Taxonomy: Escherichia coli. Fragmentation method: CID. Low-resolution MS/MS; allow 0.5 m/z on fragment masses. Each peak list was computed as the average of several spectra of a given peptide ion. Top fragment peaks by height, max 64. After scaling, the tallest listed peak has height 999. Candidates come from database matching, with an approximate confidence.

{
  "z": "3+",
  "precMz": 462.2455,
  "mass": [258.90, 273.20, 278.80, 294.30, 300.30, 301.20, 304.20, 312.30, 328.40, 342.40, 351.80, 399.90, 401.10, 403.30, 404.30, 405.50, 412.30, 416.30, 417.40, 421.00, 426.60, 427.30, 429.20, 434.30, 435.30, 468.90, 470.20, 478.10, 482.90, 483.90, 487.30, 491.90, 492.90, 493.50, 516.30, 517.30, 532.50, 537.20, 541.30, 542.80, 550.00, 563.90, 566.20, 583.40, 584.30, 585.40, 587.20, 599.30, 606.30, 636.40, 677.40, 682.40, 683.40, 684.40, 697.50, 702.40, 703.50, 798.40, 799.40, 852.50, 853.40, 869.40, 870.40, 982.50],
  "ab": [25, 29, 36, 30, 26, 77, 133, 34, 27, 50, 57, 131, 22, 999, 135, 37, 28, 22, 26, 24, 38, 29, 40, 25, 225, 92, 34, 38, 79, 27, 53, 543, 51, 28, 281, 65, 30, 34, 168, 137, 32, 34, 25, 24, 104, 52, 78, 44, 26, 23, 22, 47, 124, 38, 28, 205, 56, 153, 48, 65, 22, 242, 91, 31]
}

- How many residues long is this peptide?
  Number of residues: 12.

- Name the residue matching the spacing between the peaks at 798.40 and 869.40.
  The two peaks differ by 71.00; this matches alanine (A), residue mass 71.04.

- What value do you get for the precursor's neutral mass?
  1383.715 Da = 3 × (m/z − 1.00728).

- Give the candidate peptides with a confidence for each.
  1. NWVSPVDAIVER	very strong, 99%

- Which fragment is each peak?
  [(403.30, "y3"), (491.90, "b9++"), (516.30, "y4"), (869.40, "b8"), (435.30, "b8++"), (702.40, "y6"), (541.30, "b10++"), (798.40, "b7"), (542.80, "y10++"), (404.30, "y3 M+1"), (304.20, "y2"), (399.90, "b7++"), (683.40, "b6"), (584.30, "b5"), (870.40, "b8 M+1"), (301.20, "b2"), (517.30, "y4 M+1"), (351.80, "y6++"), (703.50, "y6 M+1"), (487.30, "b4"), (585.40, "b5 M+1"), (799.40, "b7 M+1"), (470.20, "b4-NH3"), (982.50, "b9"), (273.20, "a2")]

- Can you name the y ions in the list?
  y2, y3, y4, y6 and y10.

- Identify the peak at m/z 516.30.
  The ion at m/z 516.30 is y4, corresponding to the last 4 residues (IVER), charge 1+.

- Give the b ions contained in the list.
  b2, b4, b5, b6, b7, b8, b9 and b10.

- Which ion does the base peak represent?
  At m/z 403.30 the ion is y3, which denotes the last 3 residues (VER), charge 1+.